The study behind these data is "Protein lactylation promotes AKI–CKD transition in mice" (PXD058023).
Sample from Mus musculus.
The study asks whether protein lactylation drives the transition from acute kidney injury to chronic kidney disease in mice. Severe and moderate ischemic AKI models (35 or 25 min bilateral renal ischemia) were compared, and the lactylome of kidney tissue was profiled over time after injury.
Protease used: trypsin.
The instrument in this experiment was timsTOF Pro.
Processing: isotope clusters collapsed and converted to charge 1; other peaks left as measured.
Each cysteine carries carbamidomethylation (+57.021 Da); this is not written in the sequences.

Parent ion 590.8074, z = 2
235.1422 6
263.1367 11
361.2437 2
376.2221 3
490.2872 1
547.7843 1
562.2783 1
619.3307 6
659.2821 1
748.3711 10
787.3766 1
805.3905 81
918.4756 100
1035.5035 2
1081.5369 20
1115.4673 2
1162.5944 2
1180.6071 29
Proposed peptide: VYIGEEEK[hydroxyisobutyryl]K
Estimated probability: 0.90
Mass error: -1.8 ppm | Bond coverage: 7 of 8 | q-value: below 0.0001 | Neutral mass: 1179.600 Da | Residues the ladder does not order: K8-K9
Peak identities: 235.1422 (a2), 263.1367 (b2), 361.2437 (y2), 376.2221 (b3), 490.2872 (y3), 619.3307 (y4), 748.3711 (y5), 787.3766 (y6-H2O), 805.3905 (y6), 918.4756 (y7), 1081.5369 (y8), 1180.6071 (p)